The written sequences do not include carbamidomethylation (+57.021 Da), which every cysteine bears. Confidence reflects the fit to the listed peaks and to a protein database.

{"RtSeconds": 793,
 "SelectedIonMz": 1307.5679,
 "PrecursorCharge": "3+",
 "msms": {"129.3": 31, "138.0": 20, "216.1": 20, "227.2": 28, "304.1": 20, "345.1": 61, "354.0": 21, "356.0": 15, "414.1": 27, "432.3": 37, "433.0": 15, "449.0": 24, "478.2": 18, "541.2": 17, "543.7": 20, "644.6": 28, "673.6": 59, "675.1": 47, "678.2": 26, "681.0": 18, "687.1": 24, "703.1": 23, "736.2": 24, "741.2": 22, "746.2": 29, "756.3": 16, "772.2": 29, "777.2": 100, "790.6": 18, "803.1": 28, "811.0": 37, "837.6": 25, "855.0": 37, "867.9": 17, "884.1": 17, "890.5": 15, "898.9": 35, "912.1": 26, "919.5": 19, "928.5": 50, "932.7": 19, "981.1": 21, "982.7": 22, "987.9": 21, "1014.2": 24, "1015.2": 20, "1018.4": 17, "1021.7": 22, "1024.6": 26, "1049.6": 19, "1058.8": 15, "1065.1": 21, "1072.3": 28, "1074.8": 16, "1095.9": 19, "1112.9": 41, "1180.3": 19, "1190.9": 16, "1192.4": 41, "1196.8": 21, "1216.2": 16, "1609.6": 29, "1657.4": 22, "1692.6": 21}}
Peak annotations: 345.1 = y3, 432.3 = y4, 675.1 = y7, 746.2 = y8, 803.1 = y9, 890.5 = y10, 1018.4 = y11, 1192.4 = y13, 855.0 = y18++, 919.5 = y19++, 1196.8 = y24++, 304.1 = b3, 478.2 = b5, 414.1 = y4-H2O, 678.2 = b14++ or a7
Proposed sequence: SSESSIDEHPAAGSSSPSQNQENNSNSSSQSGASGVSTPK, 0.90
Mods: none
Formula: C152H242N50O72
Calculated mass: 3919.6812 Da
Explained intensity: 26%

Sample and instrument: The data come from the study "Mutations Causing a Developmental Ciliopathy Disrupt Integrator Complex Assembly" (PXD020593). Species listed for the study: Drosophila melanogaster and Homo sapiens. The sample: strain: S2. Proteolytic enzyme: trypsin. MS instrument: Orbitrap Fusion. Fragment masses are of low resolution, good to about 0.5 m/z.